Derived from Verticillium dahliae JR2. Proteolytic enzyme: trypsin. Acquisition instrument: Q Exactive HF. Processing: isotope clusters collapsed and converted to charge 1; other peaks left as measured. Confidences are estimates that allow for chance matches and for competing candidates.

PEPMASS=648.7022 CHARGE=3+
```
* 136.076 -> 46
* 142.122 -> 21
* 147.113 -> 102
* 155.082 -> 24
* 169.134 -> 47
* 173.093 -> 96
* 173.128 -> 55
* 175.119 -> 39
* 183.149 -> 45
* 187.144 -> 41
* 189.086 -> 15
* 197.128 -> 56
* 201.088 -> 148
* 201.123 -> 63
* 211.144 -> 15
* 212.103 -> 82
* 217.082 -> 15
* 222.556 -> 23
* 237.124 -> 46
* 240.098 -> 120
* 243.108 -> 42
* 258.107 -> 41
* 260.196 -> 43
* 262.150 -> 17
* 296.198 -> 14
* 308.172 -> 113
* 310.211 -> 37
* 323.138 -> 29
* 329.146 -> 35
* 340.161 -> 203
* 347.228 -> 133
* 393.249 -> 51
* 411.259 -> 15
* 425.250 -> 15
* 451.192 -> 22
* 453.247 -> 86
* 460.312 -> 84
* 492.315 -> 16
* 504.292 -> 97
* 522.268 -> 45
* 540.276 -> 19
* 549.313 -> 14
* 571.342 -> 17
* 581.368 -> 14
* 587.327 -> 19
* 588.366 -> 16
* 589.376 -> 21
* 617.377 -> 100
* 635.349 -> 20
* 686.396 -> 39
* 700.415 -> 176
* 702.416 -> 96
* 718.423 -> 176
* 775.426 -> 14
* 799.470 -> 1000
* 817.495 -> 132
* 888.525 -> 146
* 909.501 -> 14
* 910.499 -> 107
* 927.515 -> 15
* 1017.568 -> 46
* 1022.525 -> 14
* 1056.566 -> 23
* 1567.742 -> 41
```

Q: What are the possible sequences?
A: IGHPVLTVAEQPNQISIK
Conf.: 0.99
Competing matches: -

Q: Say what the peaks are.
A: 799.470 y7+, 340.161 internal QPN, 718.423 b7+, 700.415 b7-H2O+, 201.088 internal AE, 888.525 b9+, 347.228 y3+, 817.495 b8+, 240.098 internal EQ-H2O, 308.172 b3+, 910.499 y8-NH3+, 147.113 y1+, 617.377 b6+, 504.292 b5+, 173.093 internal AE-CO, 702.416 y6+, 453.247 internal PNQI, 460.312 y4+, 212.103 internal PN, 201.123 internal TV, 197.128 internal PV, 173.128 internal TV-CO, 169.134 internal PV-CO, 1017.568 b10+, 260.196 y2+, 243.108 internal NQ, 258.107 internal EQ, 310.211 internal PVL, 329.146 internal AEQ, 1056.566 y9+, 540.276 internal PNQIS, 571.342 y5-NH3+, 588.366 y5+, 411.259 internal PVLT, 927.515 y8+, 909.501 y8-H2O+, 581.368 internal PVLTVA

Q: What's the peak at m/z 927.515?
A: The peak at m/z 927.515 comes from y8+, that is, the last 8 residues (QPNQISIK), charge 1+.

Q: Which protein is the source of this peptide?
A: Aminopeptidase (BJF96_g538, A0AA44WRC2), residues 471 to 488; it is shared, with other genes numbering 1.

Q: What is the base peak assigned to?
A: m/z: 799.470 | Ion: y7+ | Description: the last 7 residues (PNQISIK), charge 1+